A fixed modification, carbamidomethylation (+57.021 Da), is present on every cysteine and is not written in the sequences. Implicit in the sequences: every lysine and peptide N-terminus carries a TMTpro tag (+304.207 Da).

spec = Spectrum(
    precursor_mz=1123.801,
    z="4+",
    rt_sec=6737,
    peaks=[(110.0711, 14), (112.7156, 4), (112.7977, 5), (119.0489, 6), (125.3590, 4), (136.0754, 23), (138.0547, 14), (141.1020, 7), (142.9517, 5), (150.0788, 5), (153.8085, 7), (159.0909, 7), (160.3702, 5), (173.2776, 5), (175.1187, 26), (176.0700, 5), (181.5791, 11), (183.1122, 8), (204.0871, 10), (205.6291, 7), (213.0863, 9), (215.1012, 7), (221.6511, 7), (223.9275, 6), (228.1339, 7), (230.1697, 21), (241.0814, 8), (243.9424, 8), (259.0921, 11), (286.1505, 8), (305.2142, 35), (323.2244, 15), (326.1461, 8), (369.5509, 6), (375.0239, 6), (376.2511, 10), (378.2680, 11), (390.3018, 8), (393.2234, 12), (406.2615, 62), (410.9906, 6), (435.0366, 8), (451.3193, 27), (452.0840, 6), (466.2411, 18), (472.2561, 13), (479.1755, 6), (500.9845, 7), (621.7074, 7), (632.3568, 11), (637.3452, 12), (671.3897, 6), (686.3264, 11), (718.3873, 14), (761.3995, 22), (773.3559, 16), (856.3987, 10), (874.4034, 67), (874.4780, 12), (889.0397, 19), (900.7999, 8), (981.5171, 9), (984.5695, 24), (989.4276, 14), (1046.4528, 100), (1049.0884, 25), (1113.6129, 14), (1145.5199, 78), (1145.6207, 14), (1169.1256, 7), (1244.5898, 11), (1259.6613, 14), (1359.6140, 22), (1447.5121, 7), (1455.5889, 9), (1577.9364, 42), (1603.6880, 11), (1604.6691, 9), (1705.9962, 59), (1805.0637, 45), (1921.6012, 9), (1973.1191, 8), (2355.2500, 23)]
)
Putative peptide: TPEELSAIKQVYEEEYGSNLEDDVVGDTSGYYQR (confidence 99%)
Molecular formula: C184[13C]14H301N43[15N]4O71 | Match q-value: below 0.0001 | Protein: Annexin A5 (Anxa5, P48036) | Protein's organism: Mus musculus | Neutral mass: 4491.175 Da
Peaks accounted for: imm(Y) = 136.0754; y1 = 175.1187; internal-DV = 215.1012; internal-QV = 228.1339; internal-EE-H2O = 241.0814; internal-EE = 259.0921; y2-NH3 = 286.1505; tag ion = 305.2142; a1 = 378.2680; b1 = 406.2615; y3 = 466.2411; internal-EEYG = 479.1755; b3 = 632.3568; y5 = 686.3264; b4 = 761.3995; y6 = 773.3559; y7-H2O = 856.3987; y7 = 874.4034; b5 = 874.4780; b12^2 = 984.5695; y8 = 989.4276; y9 = 1046.4528; b13^2 = 1049.0884; b14^2 = 1113.6129; y10 = 1145.5199; b15-H2O^2 = 1169.1256; y11 = 1244.5898; b16^2 = 1259.6613; y12 = 1359.6140; b9 = 1577.9364; y14 = 1603.6880; b10 = 1705.9962; b11 = 1805.0637; b15 = 2355.2500

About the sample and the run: The specimen is from Mus musculus. The sample: material: chondrocytes; extract: total protein (unenriched); fraction: 06. The proteins had been digested by trypsin. Spectra from Orbitrap Fusion Lumos.